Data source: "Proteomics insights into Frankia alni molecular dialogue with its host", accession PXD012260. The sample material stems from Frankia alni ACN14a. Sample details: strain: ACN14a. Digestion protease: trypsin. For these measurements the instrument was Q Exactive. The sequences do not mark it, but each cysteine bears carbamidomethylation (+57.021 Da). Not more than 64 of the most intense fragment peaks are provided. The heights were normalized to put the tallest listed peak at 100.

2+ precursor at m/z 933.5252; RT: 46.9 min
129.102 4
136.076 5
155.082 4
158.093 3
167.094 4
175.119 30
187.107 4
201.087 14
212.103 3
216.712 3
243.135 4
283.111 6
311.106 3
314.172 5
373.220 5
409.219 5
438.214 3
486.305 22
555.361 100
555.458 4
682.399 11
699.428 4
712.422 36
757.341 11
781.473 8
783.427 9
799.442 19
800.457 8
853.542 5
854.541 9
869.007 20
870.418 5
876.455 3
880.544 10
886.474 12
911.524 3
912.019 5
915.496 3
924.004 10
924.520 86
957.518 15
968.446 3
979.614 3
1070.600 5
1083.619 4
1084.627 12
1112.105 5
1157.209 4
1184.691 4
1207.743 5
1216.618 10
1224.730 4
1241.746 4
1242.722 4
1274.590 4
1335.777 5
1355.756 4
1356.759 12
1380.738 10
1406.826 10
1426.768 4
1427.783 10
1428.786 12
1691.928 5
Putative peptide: EALEAGADLVVVGRPITR
How sure: very high, 99%
Chemical formula: C81H140N24O26; Calculated mass: 1865.0371 Da; Error: -0.7 ppm; Matched intensity: 61%; Protein: Orotidine 5'-phosphate decarboxylase (pyrF, Q0RF82); Residues: 228-245; Species: Frankia alni; Observed mass: 1865.036 Da
Annotation:
175.119 y(1)
486.305 y(4)
699.428 y(6)
555.361 y(10)(2+)
1224.730 y(11)
712.422 y(14)(2+)
869.007 y(17)(2+)
201.087 b(2)
314.172 b(3)
757.341 b(8)
870.418 b(9)
1380.738 b(14)
1691.928 b(17)
158.093 y(1)-17
682.399 y(6)-17
781.473 y(7)-17
880.544 y(8)-17
979.614 y(9)-17
1335.777 y(13)-17
1406.826 y(14)-17
924.520 p-18(2+)
243.135 int LE